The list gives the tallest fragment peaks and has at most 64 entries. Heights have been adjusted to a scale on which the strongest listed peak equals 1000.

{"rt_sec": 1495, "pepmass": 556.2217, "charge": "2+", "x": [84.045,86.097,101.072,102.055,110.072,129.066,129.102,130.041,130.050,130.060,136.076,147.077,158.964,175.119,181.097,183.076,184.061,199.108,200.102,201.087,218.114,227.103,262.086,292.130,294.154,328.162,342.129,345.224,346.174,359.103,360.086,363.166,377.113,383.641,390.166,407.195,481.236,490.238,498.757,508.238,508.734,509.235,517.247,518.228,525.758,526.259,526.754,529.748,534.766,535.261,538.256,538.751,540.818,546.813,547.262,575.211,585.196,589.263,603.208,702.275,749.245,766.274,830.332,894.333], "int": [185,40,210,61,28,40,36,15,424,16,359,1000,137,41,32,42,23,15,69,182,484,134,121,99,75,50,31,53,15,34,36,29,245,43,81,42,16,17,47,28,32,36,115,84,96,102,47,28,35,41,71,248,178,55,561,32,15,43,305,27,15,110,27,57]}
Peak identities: 84.045 = Imm-E-H2O, 101.072 = Imm-Q, 102.055 = Imm-E, 129.066 = y1-H2O, 130.050 = y1-NH3, 136.076 = Imm-Y, 147.077 = y1, 199.108 = internal PE-CO, 200.102 = y2-H2O, 201.087 = y2-NH3, 218.114 = y2, 227.103 = internal PE, 262.086 = b2, 292.130 = internal YQ, 328.162 = y3-H2O, 342.129 = internal DPE, 346.174 = y3, 359.103 = b3-H2O, 360.086 = b3-NH3, 363.166 = internal YQA, 377.113 = b3, 390.166 = internal PEY, 509.235 = y4, 518.228 = internal PEYQ, 575.211 = a5, 585.196 = b5-H2O, 589.263 = internal PEYQA, 603.208 = b5, 702.275 = b6-CH4SO, 749.245 = b6-NH3, 766.274 = b6, 830.332 = b7-CH4SO, 894.333 = b7
Leading candidate: M(ox)NDPEYQAQ - 99%
Modifications: oxidation on M1
Theoretical neutral mass: 1110.4288 Da
Error: +0.1 ppm
Matched intensity: 67%
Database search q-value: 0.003
Taxon: Homo sapiens
Neutral mass: 1110.429 Da
Order not fixed by the main ion series: M1-N2, P4-E5

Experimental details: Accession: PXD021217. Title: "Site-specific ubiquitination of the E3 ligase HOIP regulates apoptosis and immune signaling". The material is from Homo sapiens. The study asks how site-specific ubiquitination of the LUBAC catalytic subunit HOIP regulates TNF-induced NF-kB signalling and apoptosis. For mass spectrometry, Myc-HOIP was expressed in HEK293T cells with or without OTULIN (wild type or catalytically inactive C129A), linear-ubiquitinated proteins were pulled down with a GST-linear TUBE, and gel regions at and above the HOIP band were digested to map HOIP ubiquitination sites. The sample: strain: HEK293T; material: cells; extract: GST-linear TUBE pulldown, in-gel tryptic digest. The proteins had been digested by trypsin. Fragmentation: HCD; instrument: Q Exactive.